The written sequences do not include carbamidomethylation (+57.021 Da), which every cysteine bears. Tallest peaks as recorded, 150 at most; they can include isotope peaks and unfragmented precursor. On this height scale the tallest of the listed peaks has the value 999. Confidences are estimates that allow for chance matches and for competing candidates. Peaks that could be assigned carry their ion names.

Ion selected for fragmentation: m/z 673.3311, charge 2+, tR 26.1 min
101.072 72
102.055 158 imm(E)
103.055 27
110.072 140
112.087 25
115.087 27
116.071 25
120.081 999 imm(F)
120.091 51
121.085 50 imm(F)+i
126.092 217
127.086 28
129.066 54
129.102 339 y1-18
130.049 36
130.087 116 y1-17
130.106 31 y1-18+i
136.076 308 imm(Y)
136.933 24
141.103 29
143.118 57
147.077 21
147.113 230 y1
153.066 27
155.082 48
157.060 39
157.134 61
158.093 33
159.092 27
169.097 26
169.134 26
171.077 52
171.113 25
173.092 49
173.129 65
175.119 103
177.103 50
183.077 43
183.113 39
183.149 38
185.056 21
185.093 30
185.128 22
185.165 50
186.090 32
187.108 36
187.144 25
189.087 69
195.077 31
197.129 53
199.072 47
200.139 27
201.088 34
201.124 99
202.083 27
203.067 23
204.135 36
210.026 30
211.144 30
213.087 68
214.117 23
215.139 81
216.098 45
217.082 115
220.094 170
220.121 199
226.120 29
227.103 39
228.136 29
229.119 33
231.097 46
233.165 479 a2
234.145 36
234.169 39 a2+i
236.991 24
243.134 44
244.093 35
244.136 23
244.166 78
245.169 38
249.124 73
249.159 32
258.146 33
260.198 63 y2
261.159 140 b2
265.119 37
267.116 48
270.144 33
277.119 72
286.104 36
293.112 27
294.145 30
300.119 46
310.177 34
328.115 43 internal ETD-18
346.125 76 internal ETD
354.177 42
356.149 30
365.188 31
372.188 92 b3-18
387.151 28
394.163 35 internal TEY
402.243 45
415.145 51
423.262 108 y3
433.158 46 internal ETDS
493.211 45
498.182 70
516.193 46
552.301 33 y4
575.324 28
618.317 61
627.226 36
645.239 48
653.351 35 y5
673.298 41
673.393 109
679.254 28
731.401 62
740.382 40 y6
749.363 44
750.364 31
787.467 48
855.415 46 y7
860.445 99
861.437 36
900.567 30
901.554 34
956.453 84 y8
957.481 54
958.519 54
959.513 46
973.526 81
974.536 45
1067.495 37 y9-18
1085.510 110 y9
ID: IFETDSTEYIK [0.99]
PTMs: none
Formula: C61H92N12O22
Theoretical neutral mass: 1344.6449 Da
Error: +2.0 ppm
Intensity explained: 41%
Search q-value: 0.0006
Source protein: Protein transport protein SEC23 (pfsec23, Q8IB60)
Measured neutral mass: 1344.648 Da

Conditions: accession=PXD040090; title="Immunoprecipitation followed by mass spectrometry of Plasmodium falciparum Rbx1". organism=Plasmodium falciparum 3D7. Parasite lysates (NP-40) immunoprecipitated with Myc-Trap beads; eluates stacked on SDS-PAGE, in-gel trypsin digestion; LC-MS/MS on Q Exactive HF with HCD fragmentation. Sample conditions: genotype: episomal PfRbx1-myc expression; treatment: Myc-Trap immunoprecipitation; extract: anti-Myc immunoprecipitate eluate. Cleavage enzyme: trypsin. The instrument in this experiment was Q Exactive HF; ions were fragmented by HCD.